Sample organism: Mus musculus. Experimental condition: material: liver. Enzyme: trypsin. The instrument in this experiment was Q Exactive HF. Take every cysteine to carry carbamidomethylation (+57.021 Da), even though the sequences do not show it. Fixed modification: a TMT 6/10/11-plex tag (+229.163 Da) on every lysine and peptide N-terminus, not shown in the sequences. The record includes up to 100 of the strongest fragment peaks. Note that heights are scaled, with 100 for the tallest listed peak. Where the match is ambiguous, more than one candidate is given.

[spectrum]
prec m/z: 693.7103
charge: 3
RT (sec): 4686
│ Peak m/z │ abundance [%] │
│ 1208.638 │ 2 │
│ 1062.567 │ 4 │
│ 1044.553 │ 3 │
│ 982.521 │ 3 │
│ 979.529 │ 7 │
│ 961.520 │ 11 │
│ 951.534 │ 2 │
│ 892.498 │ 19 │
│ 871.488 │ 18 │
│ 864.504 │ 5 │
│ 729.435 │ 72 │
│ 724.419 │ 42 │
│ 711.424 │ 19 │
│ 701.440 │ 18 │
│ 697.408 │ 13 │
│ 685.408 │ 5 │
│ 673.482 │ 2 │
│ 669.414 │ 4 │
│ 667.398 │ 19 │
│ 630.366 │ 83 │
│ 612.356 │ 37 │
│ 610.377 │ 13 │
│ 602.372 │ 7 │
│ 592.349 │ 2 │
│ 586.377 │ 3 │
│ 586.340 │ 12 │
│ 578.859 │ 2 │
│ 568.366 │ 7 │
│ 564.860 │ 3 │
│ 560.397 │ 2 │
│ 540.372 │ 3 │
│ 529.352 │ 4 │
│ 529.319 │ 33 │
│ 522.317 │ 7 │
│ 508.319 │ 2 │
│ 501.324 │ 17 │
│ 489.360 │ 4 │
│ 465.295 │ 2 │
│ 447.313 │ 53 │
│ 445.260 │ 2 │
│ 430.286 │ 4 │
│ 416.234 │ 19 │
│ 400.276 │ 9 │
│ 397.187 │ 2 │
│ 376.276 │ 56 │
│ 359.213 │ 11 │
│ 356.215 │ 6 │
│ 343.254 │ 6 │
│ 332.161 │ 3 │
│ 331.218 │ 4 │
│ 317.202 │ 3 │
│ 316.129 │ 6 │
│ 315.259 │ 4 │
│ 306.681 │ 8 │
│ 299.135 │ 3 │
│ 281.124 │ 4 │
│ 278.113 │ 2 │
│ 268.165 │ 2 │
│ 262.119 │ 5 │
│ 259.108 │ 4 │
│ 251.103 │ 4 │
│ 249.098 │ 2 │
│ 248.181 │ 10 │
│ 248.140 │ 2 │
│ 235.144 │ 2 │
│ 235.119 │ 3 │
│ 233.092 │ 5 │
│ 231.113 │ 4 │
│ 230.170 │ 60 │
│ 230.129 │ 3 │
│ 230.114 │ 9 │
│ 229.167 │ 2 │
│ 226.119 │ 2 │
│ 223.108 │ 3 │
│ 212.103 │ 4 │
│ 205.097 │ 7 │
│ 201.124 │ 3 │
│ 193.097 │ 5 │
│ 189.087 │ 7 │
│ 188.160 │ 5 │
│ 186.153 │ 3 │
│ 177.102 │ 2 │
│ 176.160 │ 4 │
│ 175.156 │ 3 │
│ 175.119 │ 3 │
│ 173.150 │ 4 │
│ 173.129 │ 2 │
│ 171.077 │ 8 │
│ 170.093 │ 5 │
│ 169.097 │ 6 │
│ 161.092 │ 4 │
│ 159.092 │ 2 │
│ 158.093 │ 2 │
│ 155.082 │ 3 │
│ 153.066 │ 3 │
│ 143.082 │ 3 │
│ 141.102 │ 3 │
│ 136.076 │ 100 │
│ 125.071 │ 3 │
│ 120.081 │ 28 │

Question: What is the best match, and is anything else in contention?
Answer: EGITVYSTQFGGYAK
Confidence: 0.99

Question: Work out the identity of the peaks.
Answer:
- Y immonium, 136.076
- b4, 630.366
- b5, 729.435
- whole tag, 230.170
- y1, 376.276
- y2, 447.313
- y5, 724.419
- b4-H2O, 612.356
- b3, 529.319
- F immonium, 120.081
- b6, 892.498
- b2, 416.234
- b5-H2O, 711.424
- y4, 667.398
- y6, 871.488
- a5, 701.440
- a3, 501.324
- y3, 610.377
- b1, 359.213
- b7-H2O, 961.520
- int(TQ), 230.114
- int(ST-H2O), 171.077
- b7, 979.529
- a4, 602.372
- int(FG), 205.097
- int(ST), 189.087
- a6, 864.504
- int(YS-H2O), 233.092
- int(FGG), 262.119
- a1, 331.218
- int(TQ-H2O), 212.103
- y2-NH3, 430.286
- b8-H2O, 1062.567
- int(YS), 251.103
- int(ST-CO), 161.092
- int(TV), 201.124
- int(YS-CO), 223.108
- y7-NH3, 982.521
- int(FG-CO), 177.102
- int(TV-CO), 173.129
- int(GGY), 278.113
- a7, 951.534
- b9, 1208.638

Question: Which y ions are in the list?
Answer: y1, y2, y3, y4, y5 and y6.

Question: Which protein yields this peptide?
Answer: Heme-binding protein 1 (Hebp1, Q9R257), residues 126 to 140.

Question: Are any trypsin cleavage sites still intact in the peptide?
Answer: No, none.